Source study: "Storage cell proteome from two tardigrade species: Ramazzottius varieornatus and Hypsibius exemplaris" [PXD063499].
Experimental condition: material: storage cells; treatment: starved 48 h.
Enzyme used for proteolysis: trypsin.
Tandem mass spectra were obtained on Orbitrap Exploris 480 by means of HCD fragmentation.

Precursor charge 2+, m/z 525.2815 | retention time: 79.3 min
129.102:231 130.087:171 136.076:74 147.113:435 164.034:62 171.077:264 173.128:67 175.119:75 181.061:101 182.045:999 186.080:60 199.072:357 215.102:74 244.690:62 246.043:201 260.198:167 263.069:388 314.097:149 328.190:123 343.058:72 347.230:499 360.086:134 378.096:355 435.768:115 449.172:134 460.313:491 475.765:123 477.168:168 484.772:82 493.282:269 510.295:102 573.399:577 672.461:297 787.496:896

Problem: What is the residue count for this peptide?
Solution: Length: 9 residues.

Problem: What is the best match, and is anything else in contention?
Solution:
  DM[+15.9949]DVILSLK, probability 0.99

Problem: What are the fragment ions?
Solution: y1-18 129.102, y1-17 130.087, y1 147.113, b2-64 199.072, internal-DV 215.102, y2 260.198, b2 263.069, b3-64 314.097, internal-DVI 328.190, y3 347.230, b3-18 360.086, b3 378.096, a4 449.172, y4 460.313, b4 477.168, precursor-64(2+) 493.282, y5 573.399, y6 672.461, y7 787.496

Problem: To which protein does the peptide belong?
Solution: Skeletor (RvY_18158-1, A0A1D1W4R3, Ramazzottius varieornatus), residues 213 to 221; it is shared, with other genes numbering 1.

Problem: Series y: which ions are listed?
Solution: y1, y2, y3, y4, y5, y6 and y7.

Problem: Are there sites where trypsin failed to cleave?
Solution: None.